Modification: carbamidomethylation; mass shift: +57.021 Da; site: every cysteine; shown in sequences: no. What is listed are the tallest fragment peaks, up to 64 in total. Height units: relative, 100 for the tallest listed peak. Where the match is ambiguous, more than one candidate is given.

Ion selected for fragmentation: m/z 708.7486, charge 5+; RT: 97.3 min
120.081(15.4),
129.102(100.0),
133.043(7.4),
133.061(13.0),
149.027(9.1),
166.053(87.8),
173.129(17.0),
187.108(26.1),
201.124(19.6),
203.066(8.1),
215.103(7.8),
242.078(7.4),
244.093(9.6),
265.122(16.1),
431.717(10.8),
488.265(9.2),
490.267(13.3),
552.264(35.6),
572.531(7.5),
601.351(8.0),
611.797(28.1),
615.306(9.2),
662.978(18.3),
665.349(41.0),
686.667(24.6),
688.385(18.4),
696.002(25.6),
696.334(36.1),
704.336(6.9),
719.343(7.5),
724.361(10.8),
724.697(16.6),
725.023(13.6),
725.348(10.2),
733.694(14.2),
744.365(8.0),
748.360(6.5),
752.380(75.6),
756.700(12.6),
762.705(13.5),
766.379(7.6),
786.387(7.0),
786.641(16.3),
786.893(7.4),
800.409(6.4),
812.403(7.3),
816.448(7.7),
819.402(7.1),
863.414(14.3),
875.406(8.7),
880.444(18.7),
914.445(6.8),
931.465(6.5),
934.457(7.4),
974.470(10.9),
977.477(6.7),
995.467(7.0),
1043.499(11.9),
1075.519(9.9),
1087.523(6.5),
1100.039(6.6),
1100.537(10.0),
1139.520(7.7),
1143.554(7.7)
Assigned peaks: [(166.053, "y1 +M[+15.9949]"), (265.122, "y2 +V"), (552.264, "y4 +RM"), (665.349, "y5 +I"), (752.380, "y6 +S"), (880.444, "y7 +Q"), (995.467, "y8 +D"), (1139.520, "y10 +GS"), (215.103, "b2 +DV"), (490.267, "b4 +KF"), (766.379, "b6 +FE"), (611.797, "b10++"), (704.336, "b12++ +GQ"), (662.978, "b17+++"), (1043.499, "b18++ +V"), (696.002, "b18+++"), (1100.039, "b19++ +I"), (733.694, "b19+++"), (1143.554, "b20++ +S"), (762.705, "b20+++"), (819.402, "b22+++ +LG"), (201.124, "y2-CH4SO"), (488.265, "y4-CH4SO"), (601.351, "y5-CH4SO"), (688.385, "y6-CH4SO"), (863.414, "y7-NH3"), (431.717, "y7-H2O++"), (931.465, "y8-CH4SO"), (1075.519, "y10-CH4SO"), (187.108, "a2"), (203.066, "internal-SD"), (244.093, "internal-EN"), (120.081, "imm F"), (133.043, "imm C(cam)"), (696.334, "b18+++ isotope"), (1100.537, "b19++ isotope")]
Leading candidate: DVKFFENRAN[+0.9840]GQSKGFCVISLGSDQSIRMVM[+15.9949] via the M+2 peak - moderate / DVKFFEN[+0.9840]RANGQSKGFCVISLGSDQSIRMVM[+15.9949] via the M+2 peak - very weak

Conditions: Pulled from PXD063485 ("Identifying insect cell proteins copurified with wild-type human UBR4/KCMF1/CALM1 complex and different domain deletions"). The biological material was derived from Trichoplusia ni. Conditions of this sample: strain: High Five cells; material: purified recombinant human UBR4/KCMF1/CALM1 complex with copurified insect proteins; extract: HisTrap affinity and size-exclusion purification. Digestion enzyme: Asp-N. The spectra come from Orbitrap Exploris 480, and fragmentation was by HCD.